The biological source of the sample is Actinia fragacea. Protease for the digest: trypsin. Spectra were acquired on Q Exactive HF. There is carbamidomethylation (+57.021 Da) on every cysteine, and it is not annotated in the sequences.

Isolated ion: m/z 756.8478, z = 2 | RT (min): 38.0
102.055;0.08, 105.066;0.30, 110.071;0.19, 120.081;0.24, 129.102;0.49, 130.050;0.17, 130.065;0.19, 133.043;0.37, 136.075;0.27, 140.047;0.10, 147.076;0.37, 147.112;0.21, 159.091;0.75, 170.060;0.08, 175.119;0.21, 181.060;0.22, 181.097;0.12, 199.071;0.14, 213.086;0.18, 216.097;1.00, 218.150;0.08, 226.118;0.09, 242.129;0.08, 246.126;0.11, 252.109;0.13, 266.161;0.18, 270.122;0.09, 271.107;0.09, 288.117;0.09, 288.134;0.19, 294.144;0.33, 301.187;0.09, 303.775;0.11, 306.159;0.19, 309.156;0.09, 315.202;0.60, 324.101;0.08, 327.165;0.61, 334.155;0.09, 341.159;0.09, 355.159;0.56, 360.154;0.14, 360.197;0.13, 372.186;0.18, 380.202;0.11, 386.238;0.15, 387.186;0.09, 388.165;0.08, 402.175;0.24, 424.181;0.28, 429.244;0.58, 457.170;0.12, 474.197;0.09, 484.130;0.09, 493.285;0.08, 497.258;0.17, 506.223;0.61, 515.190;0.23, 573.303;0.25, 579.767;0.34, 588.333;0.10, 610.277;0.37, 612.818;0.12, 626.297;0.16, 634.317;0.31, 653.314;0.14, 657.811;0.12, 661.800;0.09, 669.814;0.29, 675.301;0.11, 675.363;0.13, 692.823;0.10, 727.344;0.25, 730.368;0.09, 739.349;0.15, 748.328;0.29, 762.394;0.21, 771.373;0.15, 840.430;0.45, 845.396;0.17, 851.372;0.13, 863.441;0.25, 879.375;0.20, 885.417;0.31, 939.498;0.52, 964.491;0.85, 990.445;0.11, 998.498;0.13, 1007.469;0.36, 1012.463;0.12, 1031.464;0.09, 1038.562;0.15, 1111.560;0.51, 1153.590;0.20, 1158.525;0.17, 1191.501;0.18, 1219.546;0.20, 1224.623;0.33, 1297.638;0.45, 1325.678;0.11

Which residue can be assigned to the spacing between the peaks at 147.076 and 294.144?
Difference 147.068, in line with phenylalanine (F) (residue mass 147.068).

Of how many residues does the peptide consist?
The peptide is 13 residues long.

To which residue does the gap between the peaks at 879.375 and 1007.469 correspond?
The spacing comes out at 128.094. That corresponds to lysine (K), residue mass 128.095.

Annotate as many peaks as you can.
y1 at 147.08 | y2 at 294.14 | y4 at 506.22 | y5 at 634.32 | y6 at 771.37 | y7 at 885.42 | y8 at 998.50 | y9 at 1158.53 | y9^2+ at 579.77 | y11^2+ at 657.81 | b2 at 199.07 | b4 at 355.16 | b5 at 515.19 | b8 at 879.38 | b9 at 1007.47 | b11 at 1219.55 | b11^2+ at 610.28 | y1-NH3 at 130.05 | b2-H2O at 181.06 | b9-NH3 at 990.45 | b12-NH3^2+ at 675.30 | a4 at 327.17 | precursor-NH3^2+ at 748.33 | internal PDF at 360.15 | internal NHK at 380.20 | internal CLN at 388.17 | internal LNHK at 493.29 | immonium H at 110.07 | immonium F at 120.08 | immonium C(cam) at 133.04

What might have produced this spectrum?
[Gln->pyro-Glu]-QSGVCLNHKPDFQ - very strong, 99%
Probable co-eluting peptide: YCCWDDSVPNAK (2+), giving y1 at 147.11 | y2 at 218.15 | b2 at 324.10 | y4 at 429.24 | b3 at 484.13 | y7 at 730.37 | y8 at 845.40 | y10 at 1191.50